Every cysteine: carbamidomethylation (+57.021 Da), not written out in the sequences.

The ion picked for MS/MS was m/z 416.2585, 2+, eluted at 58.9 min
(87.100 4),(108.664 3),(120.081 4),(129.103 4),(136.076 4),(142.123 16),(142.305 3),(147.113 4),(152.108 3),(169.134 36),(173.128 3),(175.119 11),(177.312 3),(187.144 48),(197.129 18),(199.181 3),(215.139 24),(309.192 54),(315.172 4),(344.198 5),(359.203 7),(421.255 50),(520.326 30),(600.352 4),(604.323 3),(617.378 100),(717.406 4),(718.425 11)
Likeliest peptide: LTPVFVR, probability 0.60; or ITPVFVR, probability 0.35
Leucine and isoleucine cannot be told apart here.
Neutral mass: 830.502 Da
Labelled peaks, assuming the first:
| m/z | ion |
|---|---|
| 617.38 | y5 |
| 309.19 | y5²⁺ |
| 421.26 | y3 |
| 187.14 | a2 |
| 520.33 | y4 |
| 215.14 | b2 |
| 197.13 | b2-H2O |
| 718.43 | y6 |
| 175.12 | y1 |
| 344.20 | internal-PVF |
| 600.35 | y5-NH3 |
| 120.08 | immonium F |

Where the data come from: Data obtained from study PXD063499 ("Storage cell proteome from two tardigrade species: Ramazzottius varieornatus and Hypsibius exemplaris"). Species listed for the study: Ramazzottius varieornatus and Hypsibius exemplaris. Experimental condition: material: storage cells; treatment: starved 48 h. Digestion was done with trypsin. Run on Orbitrap Exploris 480, fragmented with HCD.